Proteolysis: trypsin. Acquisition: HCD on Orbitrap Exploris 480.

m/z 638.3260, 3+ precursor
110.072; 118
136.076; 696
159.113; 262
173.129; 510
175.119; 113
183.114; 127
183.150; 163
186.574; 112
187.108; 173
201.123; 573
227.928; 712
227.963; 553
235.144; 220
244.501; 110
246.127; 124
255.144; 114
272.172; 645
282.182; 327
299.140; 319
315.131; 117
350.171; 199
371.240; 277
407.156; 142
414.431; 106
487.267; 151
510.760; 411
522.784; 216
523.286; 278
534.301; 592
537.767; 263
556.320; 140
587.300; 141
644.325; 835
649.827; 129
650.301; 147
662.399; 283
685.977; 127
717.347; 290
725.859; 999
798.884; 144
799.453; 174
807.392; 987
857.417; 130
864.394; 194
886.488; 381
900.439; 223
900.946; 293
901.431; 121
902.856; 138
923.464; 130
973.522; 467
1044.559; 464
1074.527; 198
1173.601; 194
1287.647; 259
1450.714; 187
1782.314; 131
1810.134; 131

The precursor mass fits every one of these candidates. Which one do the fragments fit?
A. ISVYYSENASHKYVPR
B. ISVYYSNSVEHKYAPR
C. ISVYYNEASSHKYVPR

Select C (ISVYYNEASSHKYVPR). Matching the b and y ions to the spectrum gives 14 for A, 9 for B and 20 for C.

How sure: 0.99
Labelled peaks:
  175.119 y1
  272.172 y2
  371.240 y3
  534.301 y4
  662.399 y5
  799.453 y6
  886.488 y7
  973.522 y8
  487.267 y8++
  1044.559 y9
  522.784 y9++
  1173.601 y10
  587.300 y10++
  1287.647 y11
  644.325 y11++
  1450.714 y12
  725.859 y12++
  807.392 y13++
  900.439 y15++
  201.123 b2
  255.144 y2-NH3
  717.347 y12-NH3++
  798.884 y13-NH3++
  183.114 b2-H2O
  282.182 b3-H2O
  173.129 a2
  159.113 int. SV-CO
  187.108 int. SV
  315.131 int. NEA
  350.171 int. SVY
  407.156 int. YNE
  110.072 imm(H)
  136.076 imm(Y)
  523.286 y9++ 13C
  900.946 y15++ 13C